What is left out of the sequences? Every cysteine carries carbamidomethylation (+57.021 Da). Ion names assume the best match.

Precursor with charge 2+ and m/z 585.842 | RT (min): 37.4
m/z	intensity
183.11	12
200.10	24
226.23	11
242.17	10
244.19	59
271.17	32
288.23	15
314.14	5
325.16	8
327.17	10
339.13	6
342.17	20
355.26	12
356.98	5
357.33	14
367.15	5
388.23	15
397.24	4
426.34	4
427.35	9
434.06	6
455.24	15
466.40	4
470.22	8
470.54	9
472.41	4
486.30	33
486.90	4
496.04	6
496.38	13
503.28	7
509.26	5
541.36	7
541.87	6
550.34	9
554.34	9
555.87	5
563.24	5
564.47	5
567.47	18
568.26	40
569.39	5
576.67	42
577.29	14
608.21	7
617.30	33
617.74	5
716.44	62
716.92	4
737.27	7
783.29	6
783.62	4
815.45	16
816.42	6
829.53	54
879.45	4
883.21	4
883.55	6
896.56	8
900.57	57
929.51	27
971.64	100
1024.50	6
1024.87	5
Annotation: 388.23: y3; 503.28: y4; 617.30: y5; 716.44: y6; 829.53: y7; 900.57: y8; 971.64: y9; 550.34: y10++; 200.10: b2; 271.17: b3; 342.17: b4; 455.24: b5; 554.34: b6; 783.29: b8; 896.56: b9; 1024.50: b10; 883.55: y8-NH3; 183.11: b2-NH3; 325.16: b4-NH3; 879.45: b9-NH3; 314.14: a4; 486.30: y9++ or y4-NH3; 576.67: prec-H2O++
First choice: AQAALVNDLKK - 99%
Modifications: none
Elemental formula: C51H91N15O16
Monoisotopic mass: 1169.6768 Da
Explained intensity: 58%
Bonds covered: 10 of 10
Precursor neutral mass: 1169.669 Da
Residues whose order the peaks leave open: none

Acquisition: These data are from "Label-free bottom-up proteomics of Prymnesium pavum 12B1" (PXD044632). The sample was obtained from Prymnesium parvum. Recorded for this sample: strain: 12B1; material: lyophilized cell pellet; extract: tryptic peptides (urea/SDS lysate). Proteins were cut into peptides with trypsin. Fragmentation: CID; instrument: Orbitrap Fusion. Fragment m/z values are accurate only to about 0.5.